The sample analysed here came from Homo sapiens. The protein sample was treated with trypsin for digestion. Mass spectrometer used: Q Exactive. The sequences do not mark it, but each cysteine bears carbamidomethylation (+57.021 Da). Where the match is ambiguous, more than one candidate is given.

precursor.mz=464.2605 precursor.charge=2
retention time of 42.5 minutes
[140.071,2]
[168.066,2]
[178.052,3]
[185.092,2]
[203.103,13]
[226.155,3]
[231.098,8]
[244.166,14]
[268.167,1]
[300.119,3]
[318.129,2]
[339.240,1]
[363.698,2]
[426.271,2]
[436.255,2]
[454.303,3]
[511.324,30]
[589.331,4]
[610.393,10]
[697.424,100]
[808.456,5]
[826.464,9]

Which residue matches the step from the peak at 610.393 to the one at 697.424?
The gap comes to 87.031. The residue that fits is serine (S), residue mass 87.032.

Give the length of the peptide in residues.
9 residues long.

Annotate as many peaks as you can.
y2 at 244.166, y4 at 454.303, y5 at 511.324, y6 at 610.393, y7 at 697.424, y8 at 826.464, b2 at 231.098, b3 at 318.129, y2-H2O at 226.155, y3-H2O at 339.240, y8-H2O at 808.456, b3-H2O at 300.119, a2 at 203.103, int(GPL) at 268.167

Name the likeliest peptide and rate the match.
TESVGPLPK
Estimated probability: 99%

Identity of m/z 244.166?
Identity of m/z 244.166: y2 - the last 2 residues (PK), charge 1+.

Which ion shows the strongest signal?
It is y7 at m/z 697.424: the last 7 residues (SVGPLPK), charge 1+.